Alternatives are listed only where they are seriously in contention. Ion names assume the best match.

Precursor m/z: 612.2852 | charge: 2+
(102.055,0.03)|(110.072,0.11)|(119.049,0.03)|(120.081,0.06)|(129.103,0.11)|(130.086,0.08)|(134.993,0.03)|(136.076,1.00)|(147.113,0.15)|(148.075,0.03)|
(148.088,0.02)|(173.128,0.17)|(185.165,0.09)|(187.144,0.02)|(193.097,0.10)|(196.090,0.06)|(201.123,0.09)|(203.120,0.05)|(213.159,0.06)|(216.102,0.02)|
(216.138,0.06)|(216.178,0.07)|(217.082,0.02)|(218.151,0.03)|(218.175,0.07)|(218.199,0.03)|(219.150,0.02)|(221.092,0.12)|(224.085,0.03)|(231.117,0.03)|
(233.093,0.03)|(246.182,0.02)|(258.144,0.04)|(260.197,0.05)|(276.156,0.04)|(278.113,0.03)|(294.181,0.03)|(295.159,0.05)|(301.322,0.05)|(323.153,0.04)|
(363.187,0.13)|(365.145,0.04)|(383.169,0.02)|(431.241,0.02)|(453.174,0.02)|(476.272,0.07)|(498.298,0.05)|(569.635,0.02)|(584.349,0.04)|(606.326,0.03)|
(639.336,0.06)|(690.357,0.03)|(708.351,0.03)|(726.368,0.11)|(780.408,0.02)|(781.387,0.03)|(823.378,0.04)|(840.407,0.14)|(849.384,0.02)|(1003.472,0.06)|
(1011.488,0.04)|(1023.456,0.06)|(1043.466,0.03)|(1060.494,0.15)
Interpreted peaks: y1 (147.113), y2 (276.156), y3 (363.187), y4 (476.272), y5 (639.336), y6 (726.368), y7 (840.407), y8 (1003.472), y9 (1060.494), b2 (221.092), y1-H2O (129.103), y1-NH3 (130.086), y2-H2O (258.144), y6-H2O (708.351), y7-NH3 (823.378), y9-NH3 (1043.466), a2 (193.097), int LS-CO (173.128), int LS (201.123), int SE (217.082), int YN (278.113), int YNS (365.145), imm E (102.055), imm Y (136.076)
Peptide matches:
- YGYNSYLSEK, probability 99%
Mass error: +4.3 ppm
Bonds covered: 9 of 9
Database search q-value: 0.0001
Source protein: Polypeptide N-acetylgalactosaminyltransferase 17 (Galnt17, Q7TT15)
Taxon: Mus musculus
Order not shown by the fragments: none

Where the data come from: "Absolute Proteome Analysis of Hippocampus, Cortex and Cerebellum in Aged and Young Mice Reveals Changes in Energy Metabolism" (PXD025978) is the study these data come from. Taxonomy: Mus musculus. Sample conditions: strain: C57BL/10J; extract: SDS lysate, MED FASP LysC and trypsin digest. Proteolysis: trypsin. Spectra from Q Exactive HF, fragmentation method HCD.